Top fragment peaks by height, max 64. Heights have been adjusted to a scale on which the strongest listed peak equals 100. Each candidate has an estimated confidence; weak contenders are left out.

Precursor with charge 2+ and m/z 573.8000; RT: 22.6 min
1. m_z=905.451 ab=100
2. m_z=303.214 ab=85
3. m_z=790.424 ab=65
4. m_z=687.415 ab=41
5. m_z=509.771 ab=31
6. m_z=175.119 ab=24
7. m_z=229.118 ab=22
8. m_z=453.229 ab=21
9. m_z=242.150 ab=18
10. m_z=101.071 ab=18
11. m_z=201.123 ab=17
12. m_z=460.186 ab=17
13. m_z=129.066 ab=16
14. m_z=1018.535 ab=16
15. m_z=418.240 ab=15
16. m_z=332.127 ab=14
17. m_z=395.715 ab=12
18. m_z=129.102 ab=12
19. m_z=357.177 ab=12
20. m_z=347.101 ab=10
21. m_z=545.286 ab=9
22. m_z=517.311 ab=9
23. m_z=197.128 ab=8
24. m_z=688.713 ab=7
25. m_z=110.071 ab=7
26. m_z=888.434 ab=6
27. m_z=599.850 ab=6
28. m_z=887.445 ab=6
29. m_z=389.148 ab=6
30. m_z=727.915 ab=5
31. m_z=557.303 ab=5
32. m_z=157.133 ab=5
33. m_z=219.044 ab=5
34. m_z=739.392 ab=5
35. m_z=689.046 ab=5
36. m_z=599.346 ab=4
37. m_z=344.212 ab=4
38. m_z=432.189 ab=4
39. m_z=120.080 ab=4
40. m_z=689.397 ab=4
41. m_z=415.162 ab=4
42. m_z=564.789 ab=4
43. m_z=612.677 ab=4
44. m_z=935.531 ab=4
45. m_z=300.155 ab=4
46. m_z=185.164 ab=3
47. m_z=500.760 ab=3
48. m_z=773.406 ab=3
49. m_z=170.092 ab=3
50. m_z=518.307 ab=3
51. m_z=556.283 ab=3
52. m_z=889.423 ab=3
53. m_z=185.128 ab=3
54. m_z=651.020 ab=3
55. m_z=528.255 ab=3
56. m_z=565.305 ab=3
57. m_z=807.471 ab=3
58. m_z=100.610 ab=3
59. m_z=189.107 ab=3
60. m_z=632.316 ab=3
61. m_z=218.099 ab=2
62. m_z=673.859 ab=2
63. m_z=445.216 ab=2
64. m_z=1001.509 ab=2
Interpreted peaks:
y1: 175.119
y2: 303.214
y3: 418.240
y4: 517.311
y6: 687.415
y6(2+): 344.212
y7: 790.424
y7(2+): 395.715
y8: 905.451
y8(2+): 453.229
y9: 1018.535
y9(2+): 509.771
y10(2+): 545.286
b2: 129.066
b3: 242.150
b4: 357.177
b5: 460.186
y5-NH3: 557.303
y8-H2O: 887.445
y9-NH3: 1001.509
y9-H2O(2+): 500.760
a2: 101.071
a5: 432.189
precursor-H2O(2+): 564.789
internal AL-CO: 157.133
internal AL: 185.128
internal LD-CO: 201.123
internal DC: 219.044
internal LD: 229.118
internal ALD: 300.155
internal LDC: 332.127
internal DCLG: 389.148
ID: GALDCLGVDKR
Posterior probability: 99%
Formula: C47H83N15O16S; Cleavages seen: 9 of 10; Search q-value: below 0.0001; From protein: Small ribosomal subunit protein uS12 (rpsL, B2UMU4); Species: Akkermansia muciniphila; Measured neutral mass: 1145.585 Da

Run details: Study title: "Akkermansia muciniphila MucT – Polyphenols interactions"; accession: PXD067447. This sample is of Akkermansia muciniphila ATCC BAA-835 origin. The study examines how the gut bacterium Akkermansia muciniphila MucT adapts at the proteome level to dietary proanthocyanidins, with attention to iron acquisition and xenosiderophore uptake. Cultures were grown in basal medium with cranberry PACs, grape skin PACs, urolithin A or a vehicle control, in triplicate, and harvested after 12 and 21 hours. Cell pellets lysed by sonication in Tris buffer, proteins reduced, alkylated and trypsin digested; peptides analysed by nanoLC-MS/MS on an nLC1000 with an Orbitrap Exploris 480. Recorded for this sample: strain: MucT (ATCC BAA-835); material: cells; medium: basal medium; treatment: vehicle control; time: 21 h. The sample was digested using trypsin. Instrument: Orbitrap Exploris 480, HCD.